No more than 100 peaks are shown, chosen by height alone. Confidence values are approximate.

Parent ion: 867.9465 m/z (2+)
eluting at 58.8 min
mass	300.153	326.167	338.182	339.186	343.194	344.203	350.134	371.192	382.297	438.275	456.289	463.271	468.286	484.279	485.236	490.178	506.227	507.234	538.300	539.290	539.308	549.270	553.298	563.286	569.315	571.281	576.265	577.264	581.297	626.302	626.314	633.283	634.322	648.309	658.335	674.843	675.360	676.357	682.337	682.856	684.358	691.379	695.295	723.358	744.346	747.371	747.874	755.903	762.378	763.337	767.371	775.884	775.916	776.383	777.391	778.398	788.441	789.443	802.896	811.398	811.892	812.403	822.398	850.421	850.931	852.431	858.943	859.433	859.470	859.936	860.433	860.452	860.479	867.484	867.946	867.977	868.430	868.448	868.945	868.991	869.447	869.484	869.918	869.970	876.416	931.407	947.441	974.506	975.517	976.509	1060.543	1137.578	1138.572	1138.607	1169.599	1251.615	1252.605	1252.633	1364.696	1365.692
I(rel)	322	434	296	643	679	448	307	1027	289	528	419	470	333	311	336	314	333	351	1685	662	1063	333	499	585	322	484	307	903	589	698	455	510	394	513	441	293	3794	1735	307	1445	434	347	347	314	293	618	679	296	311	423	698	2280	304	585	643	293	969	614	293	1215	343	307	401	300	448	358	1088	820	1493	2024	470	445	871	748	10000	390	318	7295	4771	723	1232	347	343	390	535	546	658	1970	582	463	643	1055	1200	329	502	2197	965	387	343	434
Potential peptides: no reliable match
Precursor neutral mass: 1733.878 Da

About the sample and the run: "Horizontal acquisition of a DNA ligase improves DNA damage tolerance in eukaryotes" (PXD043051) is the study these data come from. Taxonomy: Adineta vaga. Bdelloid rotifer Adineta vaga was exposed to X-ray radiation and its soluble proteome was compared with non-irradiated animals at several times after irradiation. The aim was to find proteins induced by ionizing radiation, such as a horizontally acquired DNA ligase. Experimental condition: material: whole animal soluble protein extract. Enzymatic digestion was performed using trypsin. The mass spectrometer used for acquisition was timsTOF Pro.